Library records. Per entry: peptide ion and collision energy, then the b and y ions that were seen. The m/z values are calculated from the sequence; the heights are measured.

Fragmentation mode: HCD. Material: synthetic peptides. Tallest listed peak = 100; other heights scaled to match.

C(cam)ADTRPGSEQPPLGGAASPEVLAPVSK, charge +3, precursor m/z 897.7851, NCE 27
> 232.075; 1% "b2"
> 234.145; 3% "y2"
> 347.102; 4% "b3"
> 430.266; 28% "y4"
> 470.279; 10% "y9^2"
> 501.303; 9% "y5"
> 513.795; 3% "y10^2"
> 551.733; 18% "b10^2"
> 600.259; 16% "b11^2"
> 604.251; 10% "b5"
> 614.387; 7% "y6"
> 648.786; 11% "b12^2"
> 705.328; 13% "b13^2"
> 713.456; 4% "y7"
> 733.838; 9% "b14^2"
> 762.349; 8% "b15^2"
> 795.448; 100% "y17^2"
> 797.868; 15% "b16^2"
> 833.386; 10% "b17^2"
> 876.902; 8% "b18^2"
> 939.551; 32% "y9"
> 974.400; 10% "b9"
> 1026.583; 18% "y10"
> 1039.484; 2% "b21^2"
> 1044.552; 4% "y22^2"
> 1096.026; 1% "b22^2"
> 1097.620; 14% "y11"
> 1102.458; 77% "b10"
> 1131.545; 4% "b23^2"
> 1168.657; 4% "y12"
> 1225.679; 8% "y13"
> 1282.700; 20% "y14"
> 1395.784; 2% "y15"
> 1409.648; 3% "b13"
> 1492.837; 7% "y16"

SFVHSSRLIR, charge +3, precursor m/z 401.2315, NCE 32
> 175.119; 26% "y1"
> 235.108; 21% "b2"
> 288.203; 2% "y2"
> 322.714; 4% "y5^2"
> 366.230; 29% "y6^2"
> 401.287; 4% "y3"
> 434.759; 96% "y7^2"
> 471.235; 4% "b4"
> 484.293; 100% "y8^2"
> 557.828; 13% "y9^2"
> 644.420; 2% "y5"
> 731.452; 5% "y6"

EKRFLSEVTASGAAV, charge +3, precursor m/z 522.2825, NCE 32
> 118.086; 100% "y1"
> 189.123; 68% "y2"
> 495.274; 12% "b8^2"
> 545.798; 20% "b9^2"
> 581.317; 25% "b10^2"
> 624.833; 15% "b11^2"
> 653.344; 61% "b12^2"
> 654.351; 7% "y13^2"
> 675.367; 16% "y8"
> 688.862; 49% "b13^2"
> 724.381; 13% "b14^2"
> 890.473; 7% "b7"
> 989.541; 11% "b8"
> 1090.589; 6% "b9"
> 1161.626; 5% "b10"

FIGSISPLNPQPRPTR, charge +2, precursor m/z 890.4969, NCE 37
> 175.119; 95% "y1"
> 261.160; 100% "b2"
> 318.181; 59% "b3"
> 373.219; 66% "y3"
> 405.213; 47% "b4"
> 483.267; 23% "y8^2"
> 588.336; 92% "y10^2"
> 631.852; 30% "y11^2"
> 760.421; 61% "y14^2"
> 816.963; 31% "y15^2"
> 851.485; 62% "y7"
> 1175.664; 50% "y10"
> 1262.696; 39% "y11"
> 1519.834; 36% "y14"

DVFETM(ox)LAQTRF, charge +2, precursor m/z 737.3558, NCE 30
> 215.103; 88% "b2"
> 322.187; 27% "y2"
> 362.171; 50% "b3"
> 423.235; 48% "y3"
> 491.214; 16% "b4"
> 492.253; 23% "y8^2"
> 551.294; 65% "y4"
> 622.331; 100% "y5"
> 630.308; 10% "y10^2"
> 735.415; 73% "y6"
> 882.450; 45% "y7"
> 983.498; 81% "y8"
> 1112.541; 45% "y9"
> 1259.609; 27% "y10"

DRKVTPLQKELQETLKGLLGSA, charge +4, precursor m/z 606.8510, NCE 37
> 177.087; 100% "y2"
> 234.108; 14% "y3"
> 272.135; 6% "b2"
> 300.677; 7% "b5^2"
> 347.193; 4% "y4"
> 349.203; 4% "b6^2"
> 400.230; 7% "b3"
> 405.745; 16% "b7^2"
> 469.775; 16% "b8^2"
> 499.299; 25% "b4"
> 533.822; 25% "b9^2"
> 556.309; 21% "b14^3"
> 594.004; 5% "b15^3"
> 598.343; 38% "b10^2"
> 600.346; 52% "b5"
> 645.393; 11% "y7"
> 654.885; 35% "b11^2"
> 655.709; 20% "b17^3"
> 693.404; 13% "b18^3"
> 697.399; 15% "b6"
> 718.915; 30% "b12^2"
> 758.477; 6% "y8"
> 770.457; 7% "y21^3"
> 783.436; 26% "b13^2"
> 810.483; 24% "b7"
> 833.960; 37% "b14^2"
> 890.502; 62% "b15^2"
> 938.542; 29% "b8"
> 954.549; 8% "b16^2"
> 983.060; 16% "b17^2"
> 988.567; 7% "y10"
> 1066.637; 6% "b9"